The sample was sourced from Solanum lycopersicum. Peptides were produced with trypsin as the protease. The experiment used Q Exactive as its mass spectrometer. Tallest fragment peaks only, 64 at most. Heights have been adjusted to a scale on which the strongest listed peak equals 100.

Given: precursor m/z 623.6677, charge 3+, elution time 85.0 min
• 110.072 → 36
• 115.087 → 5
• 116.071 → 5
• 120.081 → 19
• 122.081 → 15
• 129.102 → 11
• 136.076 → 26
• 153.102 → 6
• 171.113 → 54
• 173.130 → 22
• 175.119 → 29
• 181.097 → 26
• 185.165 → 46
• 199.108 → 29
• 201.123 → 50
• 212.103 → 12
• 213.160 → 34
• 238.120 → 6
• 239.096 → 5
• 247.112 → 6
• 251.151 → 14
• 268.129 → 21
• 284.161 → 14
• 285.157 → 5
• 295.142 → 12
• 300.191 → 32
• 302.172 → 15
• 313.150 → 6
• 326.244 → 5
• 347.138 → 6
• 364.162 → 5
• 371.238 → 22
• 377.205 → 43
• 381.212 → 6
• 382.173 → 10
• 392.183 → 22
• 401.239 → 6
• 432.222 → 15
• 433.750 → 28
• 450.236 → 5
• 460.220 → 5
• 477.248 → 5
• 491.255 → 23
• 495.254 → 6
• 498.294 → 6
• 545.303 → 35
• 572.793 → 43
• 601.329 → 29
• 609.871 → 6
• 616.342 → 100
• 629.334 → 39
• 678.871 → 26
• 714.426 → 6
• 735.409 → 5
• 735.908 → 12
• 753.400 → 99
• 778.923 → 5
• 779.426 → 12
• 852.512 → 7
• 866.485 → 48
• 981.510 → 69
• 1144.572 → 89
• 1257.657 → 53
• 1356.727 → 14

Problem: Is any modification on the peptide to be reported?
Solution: No, none.

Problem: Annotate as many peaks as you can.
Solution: {"175.119": "y1+", "432.222": "y3+", "545.303": "y4+", "616.342": "y5+", "753.400": "y6+", "377.205": "y6++", "866.485": "y7+", "433.750": "y7++", "981.510": "y8+", "491.255": "y8++", "1144.572": "y9+", "572.793": "y9++", "1257.657": "y10+", "629.334": "y10++", "1356.727": "y11+", "678.871": "y11++", "735.409": "y12++", "778.923": "y13++", "212.103": "b3+", "313.150": "b4+", "295.142": "b4-H2O+", "382.173": "b5-H2O+", "495.254": "b6-H2O+", "285.157": "a4+", "171.113": "int. PT-CO", "173.130": "int. SL-CO", "181.097": "int. PT-H2O", "185.165": "int. LV-CO", "199.108": "int. PT", "201.123": "int. SL", "213.160": "int. LV", "251.151": "int. IH", "284.161": "int. TSL-H2O", "300.191": "int. SLV", "302.172": "int. TSL", "326.244": "int. LVI", "392.183": "int. IYD", "401.239": "int. TSLV", "498.294": "int. PTSLV", "110.072": "imm. H", "136.076": "imm. Y"}

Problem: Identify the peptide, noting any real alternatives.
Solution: GGPTSLVIYDIHALQER
Probability: 99%
Next best: n/a

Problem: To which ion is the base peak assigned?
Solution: The peak at m/z 616.342 is assigned to y5+, which represents the last 5 residues (ALQER), charge 1+.

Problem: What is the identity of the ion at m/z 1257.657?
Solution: The m/z 1257.657 peak is y10+, meaning the last 10 residues (IYDIHALQER), charge 1+.

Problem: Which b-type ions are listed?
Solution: b3 and b4.